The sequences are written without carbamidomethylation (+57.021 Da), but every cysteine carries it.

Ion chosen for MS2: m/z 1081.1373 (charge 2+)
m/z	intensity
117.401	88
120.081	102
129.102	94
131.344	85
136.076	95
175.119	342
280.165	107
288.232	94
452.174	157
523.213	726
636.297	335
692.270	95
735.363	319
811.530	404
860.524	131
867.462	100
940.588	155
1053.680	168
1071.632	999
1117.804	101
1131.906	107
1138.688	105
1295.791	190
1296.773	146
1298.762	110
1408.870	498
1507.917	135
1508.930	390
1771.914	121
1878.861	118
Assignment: QPENALVLELLEPLLSIIR picked at isotope +1
ID confidence: fair, 65%
Competing matches: Q(+0.98)PENALVLELLEPLLSIIR - speculative, 15%; QPEN(+0.98)ALVLELLEPLLSIIR - speculative, 10%
Protein match: Myb-binding protein 1A (MYBBP1A, Q9BQG0)
Position in protein: 839-857
Species: Homo sapiens
Matched peaks under the best match: [(175.119, "y1+"), (452.174, "b4-NH3+"), (523.213, "b5-NH3+"), (636.297, "b6-NH3+"), (735.363, "b7-NH3+"), (811.530, "y7+"), (940.588, "y8+"), (1053.680, "y9+"), (1071.632, "p-H2O++"), (1295.791, "y11+"), (1408.870, "y12+"), (1507.917, "y13+"), (1508.930, "y13+ M+1")]

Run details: Species: Homo sapiens. The sample: material: cell line; strain: TOV112DR. Protein digestion was performed with trypsin. The spectra were recorded with HCD fragmentation.